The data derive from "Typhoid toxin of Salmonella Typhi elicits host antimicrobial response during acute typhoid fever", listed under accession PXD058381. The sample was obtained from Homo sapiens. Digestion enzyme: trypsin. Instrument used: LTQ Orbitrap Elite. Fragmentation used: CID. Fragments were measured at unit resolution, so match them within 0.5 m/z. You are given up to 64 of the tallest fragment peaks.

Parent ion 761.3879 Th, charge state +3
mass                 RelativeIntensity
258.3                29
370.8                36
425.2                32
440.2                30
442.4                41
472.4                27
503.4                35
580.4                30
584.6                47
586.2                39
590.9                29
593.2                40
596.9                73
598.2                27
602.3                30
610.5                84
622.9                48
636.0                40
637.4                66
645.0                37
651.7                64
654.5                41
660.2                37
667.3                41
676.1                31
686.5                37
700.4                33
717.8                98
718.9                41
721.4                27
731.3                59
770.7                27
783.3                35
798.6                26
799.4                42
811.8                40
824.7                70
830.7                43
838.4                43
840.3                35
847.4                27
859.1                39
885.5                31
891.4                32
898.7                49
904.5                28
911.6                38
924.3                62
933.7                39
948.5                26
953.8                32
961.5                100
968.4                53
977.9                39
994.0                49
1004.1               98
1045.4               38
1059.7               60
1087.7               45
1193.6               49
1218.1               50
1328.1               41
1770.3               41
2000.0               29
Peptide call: [Formyl]-TLDEFTIIQNLQPQYQFR (confidence 35%); else something else (confidence 65%)
Observed mass: 2281.142 Da
Fragment assignments: 838.4 y(6)+; 1193.6 y(9)+; 717.8 y(11)++; 898.7 y(14)++; 961.5 b(8)+; 602.3 b(10)++; 948.5 y(7)-H2O+; 472.4 b(8)-H2O++